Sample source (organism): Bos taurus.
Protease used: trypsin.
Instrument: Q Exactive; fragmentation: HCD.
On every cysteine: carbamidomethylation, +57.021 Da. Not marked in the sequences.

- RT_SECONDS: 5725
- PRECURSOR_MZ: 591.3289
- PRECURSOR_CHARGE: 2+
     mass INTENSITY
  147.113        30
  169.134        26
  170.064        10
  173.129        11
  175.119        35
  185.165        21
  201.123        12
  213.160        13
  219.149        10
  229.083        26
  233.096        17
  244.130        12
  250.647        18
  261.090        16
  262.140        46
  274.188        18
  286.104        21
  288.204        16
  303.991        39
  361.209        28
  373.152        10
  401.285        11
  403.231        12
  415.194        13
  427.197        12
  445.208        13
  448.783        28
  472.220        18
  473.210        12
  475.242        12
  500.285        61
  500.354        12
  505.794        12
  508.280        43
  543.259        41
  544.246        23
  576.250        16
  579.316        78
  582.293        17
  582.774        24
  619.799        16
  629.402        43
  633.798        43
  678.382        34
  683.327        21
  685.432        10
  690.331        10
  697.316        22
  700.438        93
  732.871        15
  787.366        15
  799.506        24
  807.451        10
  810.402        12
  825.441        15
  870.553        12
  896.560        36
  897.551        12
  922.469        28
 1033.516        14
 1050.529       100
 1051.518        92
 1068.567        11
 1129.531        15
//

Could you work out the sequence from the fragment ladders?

The precursor appears at m/z 591.3289 with charge 2+; its neutral mass is 1180.643 Da.

y series, C-terminal end first, starting from the mass of water plus a proton (19.018):
y1 175.119: +156.101 = R
y2 288.204: +113.085 = L/I
y3 401.285: +113.081 = L/I
y4 500.354: +99.069 = V
y5 629.402: +129.048 = E
y6 700.438: +71.036 = A
y7 799.506: +99.068 = V
y8 896.560: +97.054 = P
Whole peptide (MH+) minus the last y ion: 285.09 = a gap, not read here

b ions: N-terminus first, starting mass one proton (1.007):
b2 229.083: +228.076 = possibly M + P, or N + N
b3 286.104: +57.021 = G

Together the steps give [gap 228.076]GPVAEVLLR, with each open stretch written as its mass. Read L as L or I.

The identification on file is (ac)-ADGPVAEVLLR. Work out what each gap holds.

- (ac)-AD: calculated 228.075, observed 228.076
Calculated mass 1180.645 Da; observed 1180.643 Da.

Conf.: 99%
Marked peaks:
- y6, 700.438
- y5, 629.402
- y8, 896.560
- y1, 175.119
- y8²⁺, 448.783
- b2, 229.083
- y7, 799.506
- b3, 286.104
- y2, 288.204
- y4, 500.354
- y3, 401.285